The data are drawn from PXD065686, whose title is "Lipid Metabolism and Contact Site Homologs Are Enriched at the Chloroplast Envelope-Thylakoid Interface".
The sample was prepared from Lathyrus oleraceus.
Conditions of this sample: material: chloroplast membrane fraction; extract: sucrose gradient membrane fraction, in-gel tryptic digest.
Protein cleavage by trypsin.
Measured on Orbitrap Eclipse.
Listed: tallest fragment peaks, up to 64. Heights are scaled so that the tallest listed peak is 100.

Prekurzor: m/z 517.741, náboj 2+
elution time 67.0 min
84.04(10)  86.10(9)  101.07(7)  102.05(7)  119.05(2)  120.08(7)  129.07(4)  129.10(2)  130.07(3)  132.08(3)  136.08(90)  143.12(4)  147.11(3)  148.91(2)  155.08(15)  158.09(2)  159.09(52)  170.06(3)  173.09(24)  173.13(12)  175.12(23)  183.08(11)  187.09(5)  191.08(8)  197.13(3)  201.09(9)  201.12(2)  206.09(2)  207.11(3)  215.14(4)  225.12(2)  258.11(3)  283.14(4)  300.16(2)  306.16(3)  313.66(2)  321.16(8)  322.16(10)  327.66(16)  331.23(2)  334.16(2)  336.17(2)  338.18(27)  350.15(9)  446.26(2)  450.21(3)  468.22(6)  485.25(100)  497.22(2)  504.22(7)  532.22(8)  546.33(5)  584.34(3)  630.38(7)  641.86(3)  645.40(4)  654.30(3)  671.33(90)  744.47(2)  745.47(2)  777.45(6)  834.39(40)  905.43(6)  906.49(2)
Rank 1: EAYWFYR
Estimated confidence: 99%
Alternatives: none close
PTMs: none
Chemical formula: C52H63N11O12
Matched intensity: 79%
Observed mass: 1033.467 Da
Residues the ladder does not order: none
Peak assignments: 175.12 y1, 338.18 y2, 485.25 y3, 671.33 y4, 336.17 y4++, 834.39 y5, 905.43 y6, 201.09 b2, 158.09 y1-NH3, 321.16 y2-NH3, 468.22 y3-NH3, 654.30 y4-NH3, 327.66 y4-NH3++, 183.08 b2-H2O, 532.22 b4-H2O, 102.05 a1, 173.09 a2, 306.16 int. WF-CO, 322.16 int. YW-CO, 334.16 int. WF, 350.15 int. YW, 497.22 int. YWF, 84.04 E-H2O immonium, 120.08 F immonium, 136.08 Y immonium, 159.09 W immonium
Another precursor seems to contribute: GAEFIADALK (2+, m/z 517.78): 129.07 b2, 147.11 y1, 258.11 b3, 331.23 y3, 446.26 y4, 630.38 y6, 777.45 y7, 906.49 y8